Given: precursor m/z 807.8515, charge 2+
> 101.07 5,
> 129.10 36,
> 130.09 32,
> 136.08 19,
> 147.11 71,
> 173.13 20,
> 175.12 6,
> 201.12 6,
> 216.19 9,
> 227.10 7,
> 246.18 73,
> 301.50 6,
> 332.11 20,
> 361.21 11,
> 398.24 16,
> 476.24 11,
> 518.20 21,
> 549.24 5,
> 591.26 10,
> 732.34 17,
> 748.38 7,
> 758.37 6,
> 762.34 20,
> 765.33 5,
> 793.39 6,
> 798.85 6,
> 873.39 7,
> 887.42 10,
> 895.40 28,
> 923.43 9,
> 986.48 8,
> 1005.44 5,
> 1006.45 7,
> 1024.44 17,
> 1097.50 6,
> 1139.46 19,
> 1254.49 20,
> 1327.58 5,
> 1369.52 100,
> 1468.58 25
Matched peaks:
147.11  y(1)
246.18  y(2)
361.21  y(3)
476.24  y(4)
591.26  y(5)
1097.50  y(9)
518.20  b(4)
732.34  b(6)
895.40  b(7)
1024.44  b(8)
1139.46  b(9)
1254.49  b(10)
1369.52  b(11)
1468.58  b(12)
129.10  y(1)-H2O
130.09  y(1)-NH3
798.85  precursor-H2O²⁺
332.11  internal DDT
136.08  immonium Y
ID: MRDDTLYEDDDVK (leaning) / MRDDTIYEDDDVK (doubtful)
The sequence fits with Ile and with Leu.

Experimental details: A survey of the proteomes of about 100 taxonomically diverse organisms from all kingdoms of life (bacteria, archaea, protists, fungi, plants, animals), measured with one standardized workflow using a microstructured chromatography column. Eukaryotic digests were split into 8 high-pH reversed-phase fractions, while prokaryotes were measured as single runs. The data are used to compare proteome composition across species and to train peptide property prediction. The sample: organism: Gallus gallus; fraction: high-pH fraction 7. The proteins had been digested by trypsin. Fragmentation: HCD; instrument: Q Exactive.